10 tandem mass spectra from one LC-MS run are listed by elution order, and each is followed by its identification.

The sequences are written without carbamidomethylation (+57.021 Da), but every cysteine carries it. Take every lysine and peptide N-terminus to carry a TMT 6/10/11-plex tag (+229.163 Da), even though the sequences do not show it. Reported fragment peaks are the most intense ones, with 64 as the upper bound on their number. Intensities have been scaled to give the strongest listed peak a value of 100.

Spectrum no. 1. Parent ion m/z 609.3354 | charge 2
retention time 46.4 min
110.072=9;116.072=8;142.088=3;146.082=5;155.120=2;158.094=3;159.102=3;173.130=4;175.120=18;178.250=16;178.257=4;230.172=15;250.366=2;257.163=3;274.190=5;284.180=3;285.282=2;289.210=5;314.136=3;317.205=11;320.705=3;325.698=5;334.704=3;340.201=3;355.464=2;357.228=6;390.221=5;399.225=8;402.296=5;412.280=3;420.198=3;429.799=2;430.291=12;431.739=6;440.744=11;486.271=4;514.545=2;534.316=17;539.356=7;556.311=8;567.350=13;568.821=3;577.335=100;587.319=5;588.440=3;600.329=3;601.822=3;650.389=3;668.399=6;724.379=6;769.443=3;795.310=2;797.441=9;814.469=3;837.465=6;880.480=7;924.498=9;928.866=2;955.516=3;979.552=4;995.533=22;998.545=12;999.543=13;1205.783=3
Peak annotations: 110.072: imm H; 158.094: y1-NH3; 175.120: y1; 230.172: intact tag; 257.163: y2-NH3; 274.190: y2; 289.210: a1; 317.205: b1; 325.698: b4-H2O²⁺; 334.704: b4²⁺; 357.228: y3-CH4SO; 390.221: b5-H2O²⁺; 399.225: b5²⁺; 402.296: a2; 412.280: b2-H2O; 430.291: b2; 486.271: y4-CH4SO; 539.356: a3; 567.350: b3; 577.335: p-CH4SO²⁺; 587.319: y5-CH4SO; 600.329: p-H2O²⁺; 650.389: b4-H2O; 668.399: b4; 724.379: y6-CH4SO; 769.443: a5; 797.441: b5; 837.465: y7-CH4SO; 880.480: b6-CH4SO; 979.552: b7-CH4SO
Candidate: SLHTEM(+15.99)VR [almost certain, 99%]
PTMs: oxidation on M6
Formula: C48[13C]4H89N14[15N]O16S
Error: +10.3 ppm
Bond coverage: 7 of 7
From protein: histidine kinase (Dhaf_3229, B8G1J5)
Organism: Desulfitobacterium hafniense
Stretches of unproven order: none

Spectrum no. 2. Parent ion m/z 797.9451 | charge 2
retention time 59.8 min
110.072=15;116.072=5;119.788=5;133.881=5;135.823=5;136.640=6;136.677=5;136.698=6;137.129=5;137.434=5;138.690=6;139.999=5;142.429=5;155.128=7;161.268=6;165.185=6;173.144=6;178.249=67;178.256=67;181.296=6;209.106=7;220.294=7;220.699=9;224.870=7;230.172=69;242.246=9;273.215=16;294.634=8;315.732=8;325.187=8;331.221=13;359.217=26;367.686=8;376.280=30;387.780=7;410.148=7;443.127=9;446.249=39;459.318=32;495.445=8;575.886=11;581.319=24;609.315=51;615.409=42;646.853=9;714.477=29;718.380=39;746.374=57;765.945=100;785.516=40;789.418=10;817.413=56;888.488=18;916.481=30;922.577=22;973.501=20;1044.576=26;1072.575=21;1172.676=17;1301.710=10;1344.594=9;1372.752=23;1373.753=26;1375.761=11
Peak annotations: 110.072: imm H; 230.172: intact tag; 331.221: a1; 359.217: b1; 376.280: y1; 446.249: b2; 459.318: y2-CH4SO; 581.319: a3; 609.315: b3; 615.409: y4-CH4SO; 714.477: y5-CH4SO; 718.380: a4; 746.374: b4; 765.945: p-CH4SO²⁺; 785.516: y6-CH4SO; 789.418: a5; 817.413: b5; 888.488: a6; 916.481: b6; 922.577: y7-CH4SO; 973.501: b7; 1044.576: a8; 1072.575: b8; 1172.676: y9-CH4SO
Candidate: ESYHAVGVM(+15.99)K [almost certain, 99%]
PTMs: oxidation on M9
Formula: C65[13C]8H117N15[15N]2O20S
Error: +10.4 ppm
Bond coverage: 9 of 9
From protein: Methyl-accepting chemotaxis sensory transducer with Cache sensor (Dhaf_1328, B8G266)
Organism: Desulfitobacterium hafniense
Stretches of unproven order: none

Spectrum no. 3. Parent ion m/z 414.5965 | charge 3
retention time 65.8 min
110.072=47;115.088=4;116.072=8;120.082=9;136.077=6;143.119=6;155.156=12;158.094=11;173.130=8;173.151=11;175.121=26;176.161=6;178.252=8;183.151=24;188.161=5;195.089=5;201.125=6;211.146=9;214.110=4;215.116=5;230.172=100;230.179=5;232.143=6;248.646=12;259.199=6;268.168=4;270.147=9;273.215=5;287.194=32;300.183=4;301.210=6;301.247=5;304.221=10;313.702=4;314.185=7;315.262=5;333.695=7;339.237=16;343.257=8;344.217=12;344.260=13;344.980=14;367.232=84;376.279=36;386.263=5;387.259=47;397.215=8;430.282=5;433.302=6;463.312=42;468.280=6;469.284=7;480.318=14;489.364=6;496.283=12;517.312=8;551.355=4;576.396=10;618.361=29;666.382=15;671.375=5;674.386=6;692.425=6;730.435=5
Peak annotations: 110.072: imm H; 230.172: intact tag; 333.695: b4²⁺; 339.237: a1; 367.232: b1; 376.279: y1; 463.312: y2; 480.318: b2; 551.355: b3; 576.396: y3; 666.382: b4
Candidate: HLADLSK [almost certain, 99%]
PTMs: only the fixed ones
Formula: C50[13C]8H98N12[15N]2O15
Error: +10.6 ppm
Bond coverage: 6 of 6
From protein: Enolase 1 (ENO1, P00924)
Organism: Saccharomyces cerevisiae
Stretches of unproven order: none

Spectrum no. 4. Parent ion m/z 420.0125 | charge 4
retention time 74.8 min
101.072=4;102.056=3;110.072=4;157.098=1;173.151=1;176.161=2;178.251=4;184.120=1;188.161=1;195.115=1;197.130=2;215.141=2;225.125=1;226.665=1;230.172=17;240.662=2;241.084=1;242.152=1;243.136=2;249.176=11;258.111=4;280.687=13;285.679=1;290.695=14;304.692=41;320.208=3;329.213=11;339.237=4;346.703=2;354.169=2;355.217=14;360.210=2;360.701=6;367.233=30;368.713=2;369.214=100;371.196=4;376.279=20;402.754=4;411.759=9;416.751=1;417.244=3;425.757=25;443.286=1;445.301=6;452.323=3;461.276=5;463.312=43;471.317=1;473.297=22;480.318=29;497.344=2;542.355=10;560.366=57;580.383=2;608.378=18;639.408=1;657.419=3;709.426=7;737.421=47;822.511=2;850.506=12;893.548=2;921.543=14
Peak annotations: 101.072: imm Q; 102.056: imm E; 110.072: imm H; 184.120: b1²⁺; 195.115: internal-PP; 197.130: internal-VP; 215.141: internal-EL-CO; 225.125: internal-EL-H2O; 230.172: intact tag; 240.662: b2²⁺; 242.152: internal-LQ; 243.136: internal-EL; 258.111: internal-QE; 280.687: y3²⁺; 304.692: b3²⁺; 320.208: y4-H2O²⁺; 329.213: y4²⁺; 339.237: a1; 360.210: b4-H2O²⁺; 360.701: b4-NH3²⁺; 367.233: b1; 369.214: b4²⁺; 371.196: internal-LQE; 376.279: y1; 416.751: b5-H2O²⁺; 417.244: b5-NH3²⁺; 425.757: b5²⁺; 445.301: y2-H2O; 452.323: a2; 461.276: b6²⁺; 463.312: y2; 480.318: b2; 542.355: y3-H2O; 560.366: y3; 580.383: a3; 608.378: b3; 639.408: y4-H2O; 657.419: y4; 709.426: a4; 737.421: b4; 822.511: a5; 850.506: b5; 893.548: a6; 921.543: b6
Candidate: HLQELAVPPSK [almost certain, 99%]
PTMs: only the fixed ones
Formula: C71[13C]8H131N17[15N]2O20
Error: +10.8 ppm
Bond coverage: 10 of 10
From protein: non-specific serine/threonine protein kinase (Dhaf_3844, B8FS72)
Organism: Desulfitobacterium hafniense
Stretches of unproven order: none

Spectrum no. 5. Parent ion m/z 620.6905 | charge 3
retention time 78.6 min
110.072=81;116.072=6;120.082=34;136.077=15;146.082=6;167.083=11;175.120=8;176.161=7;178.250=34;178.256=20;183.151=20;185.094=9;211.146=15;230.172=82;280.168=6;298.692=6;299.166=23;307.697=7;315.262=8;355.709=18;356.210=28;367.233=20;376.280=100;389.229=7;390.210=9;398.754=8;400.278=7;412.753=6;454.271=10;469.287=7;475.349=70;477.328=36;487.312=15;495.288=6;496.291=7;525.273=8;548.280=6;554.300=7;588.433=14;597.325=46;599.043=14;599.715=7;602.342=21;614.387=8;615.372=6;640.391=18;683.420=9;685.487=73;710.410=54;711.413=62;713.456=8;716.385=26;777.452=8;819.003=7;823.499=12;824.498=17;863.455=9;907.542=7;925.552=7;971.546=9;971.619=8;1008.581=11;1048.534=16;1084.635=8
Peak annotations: 110.072: imm H; 120.082: imm F; 230.172: intact tag; 298.692: y3-H2O²⁺; 307.697: y3²⁺; 376.280: y1; 477.328: y2; 487.312: b3; 602.342: b4; 614.387: y3; 713.456: y4; 716.385: b5; 863.455: b6; 1048.534: b8
Candidate: GSLDNFQGVVHTK [almost certain, 99%]
PTMs: only the fixed ones
Formula: C77[13C]8H136N20[15N]2O24
Error: +10.2 ppm
Bond coverage: 9 of 12
From protein: Uncharacterized protein (Dhaf_0819, B8FWZ6)
Organism: Desulfitobacterium hafniense
Stretches of unproven order: G1-L3, Q7-G8

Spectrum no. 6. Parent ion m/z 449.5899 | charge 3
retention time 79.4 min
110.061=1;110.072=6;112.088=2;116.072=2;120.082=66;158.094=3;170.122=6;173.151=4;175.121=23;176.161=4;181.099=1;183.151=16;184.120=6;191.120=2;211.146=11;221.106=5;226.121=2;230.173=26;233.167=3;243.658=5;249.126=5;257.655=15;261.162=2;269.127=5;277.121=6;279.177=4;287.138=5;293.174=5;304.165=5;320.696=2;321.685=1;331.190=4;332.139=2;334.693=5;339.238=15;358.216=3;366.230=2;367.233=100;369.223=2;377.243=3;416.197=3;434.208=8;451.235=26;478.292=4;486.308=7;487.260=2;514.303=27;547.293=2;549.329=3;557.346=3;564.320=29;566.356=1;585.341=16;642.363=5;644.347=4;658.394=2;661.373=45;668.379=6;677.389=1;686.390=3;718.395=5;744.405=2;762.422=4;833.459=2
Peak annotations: 110.072: imm H; 112.088: imm R-NH3; 120.082: imm F; 158.094: y1-NH3; 175.121: y1; 183.151: internal-PL-CO; 184.120: b1²⁺; 211.146: internal-PL; 226.121: y3²⁺; 230.173: intact tag; 233.167: internal-LF-CO; 249.126: internal-FE-CO; 257.655: b2²⁺; 261.162: internal-LF; 277.121: internal-FE; 287.138: y2-NH3; 293.174: b3²⁺; 304.165: y2; 331.190: y5²⁺; 334.693: b4-H2O²⁺; 339.238: a1; 358.216: internal-PLF; 367.233: b1; 434.208: y3-NH3; 451.235: y3; 486.308: a2; 487.260: internal-PLFE; 514.303: b2; 547.293: y4-NH3; 557.346: a3; 564.320: y4; 585.341: b3; 644.347: y5-NH3; 658.394: a4; 661.373: y5; 668.379: b4-H2O; 686.390: b4; 744.405: y6-H2O; 762.422: y6; 833.459: y7
Candidate: HFATPLFER [almost certain, 99%]
PTMs: only the fixed ones
Formula: C61[13C]4H96N15[15N]O15
Error: +9.9 ppm
Bond coverage: 8 of 8
From protein: Transcriptional regulator, LysR family (Dhaf_0616, B8FV36)
Organism: Desulfitobacterium hafniense
Stretches of unproven order: none

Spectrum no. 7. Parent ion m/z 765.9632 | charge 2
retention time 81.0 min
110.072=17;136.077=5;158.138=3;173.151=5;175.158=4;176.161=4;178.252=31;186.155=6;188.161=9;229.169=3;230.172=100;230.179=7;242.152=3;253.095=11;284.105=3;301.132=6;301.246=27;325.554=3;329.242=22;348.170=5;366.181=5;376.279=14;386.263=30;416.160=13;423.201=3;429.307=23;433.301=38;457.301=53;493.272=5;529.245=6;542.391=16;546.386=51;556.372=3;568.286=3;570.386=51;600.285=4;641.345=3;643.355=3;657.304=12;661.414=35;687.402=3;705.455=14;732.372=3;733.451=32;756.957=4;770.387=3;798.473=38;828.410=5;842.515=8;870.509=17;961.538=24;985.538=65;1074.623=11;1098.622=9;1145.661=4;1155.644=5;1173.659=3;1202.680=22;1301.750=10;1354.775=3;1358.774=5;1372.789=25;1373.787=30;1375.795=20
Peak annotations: 110.072: imm H; 136.077: imm Y; 230.172: intact tag; 242.152: internal-GAL; 253.095: internal-HD; 301.132: internal-YH; 301.246: a1; 329.242: b1; 366.181: internal-HDI; 376.279: y1; 386.263: b2; 416.160: internal-YHD; 423.201: internal-HDIG; 429.307: a3; 433.301: y2; 457.301: b3; 493.272: b7²⁺; 529.245: internal-LYHD; 542.391: a4; 546.386: y3; 570.386: b4; 661.414: y4; 705.455: a5; 733.451: b5; 756.957: p-H2O²⁺; 798.473: y5; 842.515: a6; 870.509: b6; 961.538: y6; 985.538: b7; 1074.623: y7; 1098.622: b8; 1145.661: y8; 1155.644: b9; 1202.680: y9
Candidate: VGALYHDIGK [almost certain, 99%]
PTMs: only the fixed ones
Formula: C65[13C]8H117N15[15N]2O18
Error: +9.6 ppm
Bond coverage: 9 of 9
From protein: Metal dependent phosphohydrolase (Dhaf_4279, B8FUL4)
Organism: Desulfitobacterium hafniense
Stretches of unproven order: none

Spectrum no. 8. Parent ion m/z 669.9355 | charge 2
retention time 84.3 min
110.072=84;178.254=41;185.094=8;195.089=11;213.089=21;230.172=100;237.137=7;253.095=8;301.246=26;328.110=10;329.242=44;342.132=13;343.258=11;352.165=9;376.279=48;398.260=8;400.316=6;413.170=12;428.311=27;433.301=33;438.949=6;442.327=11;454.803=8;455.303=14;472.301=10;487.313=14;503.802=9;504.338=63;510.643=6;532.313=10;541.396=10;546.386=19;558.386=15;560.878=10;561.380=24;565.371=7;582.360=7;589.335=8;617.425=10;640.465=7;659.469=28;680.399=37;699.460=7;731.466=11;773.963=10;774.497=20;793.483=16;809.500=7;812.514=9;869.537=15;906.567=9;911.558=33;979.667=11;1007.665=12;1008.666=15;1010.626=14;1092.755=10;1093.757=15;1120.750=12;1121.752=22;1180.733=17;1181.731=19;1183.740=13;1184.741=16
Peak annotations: 110.072: imm H; 230.172: intact tag; 301.246: a1; 329.242: b1; 352.165: internal-VHD; 376.279: y1; 400.316: a2; 428.311: b2; 433.301: y2; 546.386: y3; 565.371: b3; 659.469: y4; 680.399: b4; 774.497: y5; 793.483: b5; 906.567: b6; 911.558: y6; 1010.626: y7
Candidate: VVHDLLGK [almost certain, 99%]
PTMs: only the fixed ones
Formula: C56[13C]8H109N13[15N]2O15
Error: +9.5 ppm
Bond coverage: 7 of 7
From protein: Serine protease (Dhaf_3307, B8G2H5)
Organism: Desulfitobacterium hafniense
Stretches of unproven order: none

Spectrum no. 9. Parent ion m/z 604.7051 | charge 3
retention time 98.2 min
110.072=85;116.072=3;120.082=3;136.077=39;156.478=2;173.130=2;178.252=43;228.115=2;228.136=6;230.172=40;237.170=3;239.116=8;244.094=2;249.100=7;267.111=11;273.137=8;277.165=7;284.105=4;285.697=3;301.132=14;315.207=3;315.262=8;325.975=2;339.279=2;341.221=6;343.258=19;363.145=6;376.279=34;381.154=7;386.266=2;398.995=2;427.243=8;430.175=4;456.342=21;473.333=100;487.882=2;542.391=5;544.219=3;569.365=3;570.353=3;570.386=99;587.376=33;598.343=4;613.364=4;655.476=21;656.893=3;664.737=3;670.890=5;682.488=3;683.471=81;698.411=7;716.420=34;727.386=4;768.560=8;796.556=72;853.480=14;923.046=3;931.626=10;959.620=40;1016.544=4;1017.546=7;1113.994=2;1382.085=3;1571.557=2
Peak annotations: 110.072: imm H; 136.077: imm Y; 228.136: internal-LN; 230.172: intact tag; 237.170: y2²⁺; 239.116: internal-HE-CO; 244.094: internal-EN; 249.100: internal-HE-H2O; 267.111: internal-HE; 273.137: internal-YH-CO; 301.132: internal-YH; 315.262: a1; 341.221: internal-LNI; 343.258: b1; 363.145: internal-HEN-H2O; 376.279: y1; 381.154: internal-HEN; 427.243: y5²⁺; 430.175: internal-YHE; 456.342: b2; 473.333: y2; 542.391: a3; 544.219: internal-YHEN; 569.365: y3-H2O; 570.353: y3-NH3; 570.386: b3; 587.376: y3; 613.364: b8²⁺; 655.476: a4; 683.471: b4; 698.411: y4-H2O; 716.420: y4; 768.560: a5; 796.556: b5; 853.480: y5; 931.626: a6; 959.620: b6; 1016.544: y6
Candidate: ILNILYHENPK [almost certain, 99%]
PTMs: only the fixed ones
Formula: C79[13C]8H140N18[15N]2O21
Error: +12.3 ppm
Bond coverage: 10 of 10
From protein: Transcriptional regulator, MarR family (Dhaf_2650, B8FW64)
Organism: Desulfitobacterium hafniense
Stretches of unproven order: none

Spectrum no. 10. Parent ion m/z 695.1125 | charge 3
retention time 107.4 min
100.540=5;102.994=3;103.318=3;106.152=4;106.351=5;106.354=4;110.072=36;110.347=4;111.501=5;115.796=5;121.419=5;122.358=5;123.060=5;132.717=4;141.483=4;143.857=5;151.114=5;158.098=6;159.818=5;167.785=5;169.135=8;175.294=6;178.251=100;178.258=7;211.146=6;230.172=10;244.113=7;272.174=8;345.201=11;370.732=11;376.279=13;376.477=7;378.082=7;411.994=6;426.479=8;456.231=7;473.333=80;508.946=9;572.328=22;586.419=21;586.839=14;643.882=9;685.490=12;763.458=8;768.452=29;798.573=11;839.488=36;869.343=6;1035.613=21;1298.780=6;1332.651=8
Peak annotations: 110.072: imm H; 211.146: internal-IP; 230.172: intact tag; 345.201: b1; 376.279: y1; 473.333: y2; 572.328: b3; 586.419: y3; 586.839: b9²⁺; 685.490: y4; 768.452: b5; 798.573: y5; 839.488: b6; 1035.613: b8
Candidate: DINPVAPVHLLVIPK [almost certain, 99%]
PTMs: only the fixed ones
Formula: C93[13C]8H169N21[15N]2O23
Error: +8.9 ppm
Bond coverage: 11 of 14
From protein: Histidine triad (HIT) protein (Dhaf_4293, B8FUM8)
Organism: Desulfitobacterium hafniense
Stretches of unproven order: I2-N3, P4-V5, P7-V8

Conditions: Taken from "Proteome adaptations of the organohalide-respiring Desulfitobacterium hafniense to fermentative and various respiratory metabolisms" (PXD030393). Sampled organism(s): Desulfitobacterium hafniense DCB-2. Enzymatic digestion was performed using trypsin. Instrument: Orbitrap Fusion Lumos (fragmentation by HCD).